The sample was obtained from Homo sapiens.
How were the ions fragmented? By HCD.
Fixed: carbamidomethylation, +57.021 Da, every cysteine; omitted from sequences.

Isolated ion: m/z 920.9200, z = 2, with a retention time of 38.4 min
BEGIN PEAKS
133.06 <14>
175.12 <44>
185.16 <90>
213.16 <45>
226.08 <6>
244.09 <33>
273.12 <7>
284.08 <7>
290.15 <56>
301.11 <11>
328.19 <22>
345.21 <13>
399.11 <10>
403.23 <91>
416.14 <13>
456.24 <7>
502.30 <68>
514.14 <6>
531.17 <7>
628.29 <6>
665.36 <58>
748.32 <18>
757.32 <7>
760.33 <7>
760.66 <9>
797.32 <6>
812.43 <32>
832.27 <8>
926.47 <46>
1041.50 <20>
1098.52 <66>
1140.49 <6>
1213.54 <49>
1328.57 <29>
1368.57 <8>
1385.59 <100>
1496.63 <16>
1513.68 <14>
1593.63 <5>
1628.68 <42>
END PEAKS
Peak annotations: 175.12 [y1] | 290.15 [y2] | 403.23 [y3] | 502.30 [y4] | 665.36 [y5] | 812.43 [y6] | 926.47 [y7] | 1041.50 [y8] | 1098.52 [y9] | 1213.54 [y10] | 1328.57 [y11] | 1385.59 [y12] | 757.32 [y13++] | 1628.68 [y14] | 213.16 [b2] | 328.19 [b3] | 456.24 [b4] | 628.29 [b6] | 273.12 [y2-NH3] | 1368.57 [y12-NH3] | 1496.63 [y13-NH3] | 748.32 [y13-H2O++] | 185.16 [a2] | 244.09 [int(DQ)] | 301.11 [int(DQG)] | 416.14 [int(DQGD)]
Assignment: VIDQGDDGDNFYVIDR, probability 99%
PTMs: none
Monoisotopic mass: 1839.8275 Da
Protein: cAMP-dependent protein kinase type II-beta regulatory subunit (PRKAR2B, P31323)
Position in protein: 181-196
Neutral mass: 1839.825 Da